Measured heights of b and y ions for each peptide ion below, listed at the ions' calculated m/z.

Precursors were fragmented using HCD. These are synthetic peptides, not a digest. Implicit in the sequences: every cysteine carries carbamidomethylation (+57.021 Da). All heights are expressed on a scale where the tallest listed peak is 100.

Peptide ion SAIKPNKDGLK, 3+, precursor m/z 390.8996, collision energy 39
147.113(100) = y1+
159.076(30) = b2+
159.113(11) = y3++
260.197(18) = y2+
317.218(32) = y3+
386.222(10) = y7++
432.245(35) = y4+
450.269(6) = y8++
542.330(8) = y10++
560.340(30) = y5+
674.383(19) = y6+
771.436(95) = y7+

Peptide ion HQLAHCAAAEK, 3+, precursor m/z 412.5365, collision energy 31
147.113(81) = y1+
266.125(25) = b2+
374.171(59) = b6++
379.209(17) = b3+
393.682(17) = y7++
409.690(97) = b7++
445.208(100) = b8++
450.246(61) = b4+
480.727(20) = b9++
489.267(20) = y5+
587.305(47) = b5+
649.297(70) = y6+

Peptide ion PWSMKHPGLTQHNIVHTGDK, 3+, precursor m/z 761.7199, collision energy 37
147.113(79) = y1+
284.139(100) = b2+
371.171(64) = b3+
420.209(91) = y4+
557.268(89) = y5+
656.336(46) = y6+
758.897(52) = y14++
883.463(57) = y8+
1020.522(37) = y9+
1148.581(36) = y10+
1516.787(53) = y14+

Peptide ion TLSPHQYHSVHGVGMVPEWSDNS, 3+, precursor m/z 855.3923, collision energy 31
215.139(22) = b2+
220.093(20) = y2+
302.171(9) = b3+
422.152(6) = y4+
526.251(5) = b9++
536.283(11) = b5+
608.231(5) = y5+
644.315(20) = b11++
664.341(12) = b6+
672.826(33) = b12++
722.360(30) = b13++
750.871(100) = b14++
816.391(79) = b15++
827.405(9) = b7+
834.326(22) = y7+
865.925(88) = b16++
964.464(10) = b8+
978.973(33) = b18++
1051.496(8) = b9+
1072.013(3) = b19++
1150.564(16) = b10+
1287.623(8) = b11+
1631.775(9) = b15+
1730.843(9) = b16+